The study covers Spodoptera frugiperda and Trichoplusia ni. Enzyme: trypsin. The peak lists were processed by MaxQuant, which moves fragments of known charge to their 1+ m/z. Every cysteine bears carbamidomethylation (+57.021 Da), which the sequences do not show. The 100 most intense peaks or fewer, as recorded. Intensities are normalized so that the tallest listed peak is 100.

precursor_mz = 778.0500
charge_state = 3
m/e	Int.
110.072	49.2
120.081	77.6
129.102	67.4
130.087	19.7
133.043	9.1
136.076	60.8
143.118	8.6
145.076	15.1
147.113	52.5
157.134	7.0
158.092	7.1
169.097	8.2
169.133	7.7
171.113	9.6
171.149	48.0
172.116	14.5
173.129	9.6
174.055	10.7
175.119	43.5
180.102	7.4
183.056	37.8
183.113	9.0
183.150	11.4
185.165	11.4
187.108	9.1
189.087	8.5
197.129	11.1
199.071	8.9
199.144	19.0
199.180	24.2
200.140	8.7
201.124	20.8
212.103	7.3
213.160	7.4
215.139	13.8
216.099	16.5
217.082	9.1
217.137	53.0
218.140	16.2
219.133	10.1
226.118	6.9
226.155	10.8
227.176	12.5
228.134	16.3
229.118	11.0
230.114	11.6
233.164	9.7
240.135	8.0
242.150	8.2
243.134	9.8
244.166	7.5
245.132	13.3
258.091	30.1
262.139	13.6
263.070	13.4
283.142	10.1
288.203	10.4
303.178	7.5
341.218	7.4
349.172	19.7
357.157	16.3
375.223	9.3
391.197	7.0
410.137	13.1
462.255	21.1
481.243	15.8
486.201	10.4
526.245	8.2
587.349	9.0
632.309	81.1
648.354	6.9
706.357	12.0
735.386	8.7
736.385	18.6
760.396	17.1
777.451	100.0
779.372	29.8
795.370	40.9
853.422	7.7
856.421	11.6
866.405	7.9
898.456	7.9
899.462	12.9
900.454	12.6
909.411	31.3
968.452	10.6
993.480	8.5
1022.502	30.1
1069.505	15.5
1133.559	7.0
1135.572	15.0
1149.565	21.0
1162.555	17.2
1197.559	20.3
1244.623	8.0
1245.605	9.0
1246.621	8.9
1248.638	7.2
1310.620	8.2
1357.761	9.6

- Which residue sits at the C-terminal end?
  That is lysine (K).

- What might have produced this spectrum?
  KPLGM[Oxidation]YFDTQLLNYPCVEK - 99%

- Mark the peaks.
  y1 147.11, y3 375.22, y5 632.31, y6 795.37, y7 909.41, y8 1022.50, y9 1135.57, b2 226.16, b6 706.36, b7 853.42, b8 968.45, b9 1069.51, b10 1197.56, y1-H2O 129.10, y1-NH3 130.09, b9-H2O++ 526.25, b10-CH4SO 1133.56, LLN internal 341.22, PCV internal 357.16, LNY internal 391.20, PCVE internal 486.20, imm(F) 120.08, imm(C(cam)) 133.04, imm(Y) 136.08

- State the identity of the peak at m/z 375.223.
  The ion y3 accounts for m/z 375.223: the last 3 residues (VEK), charge 1+.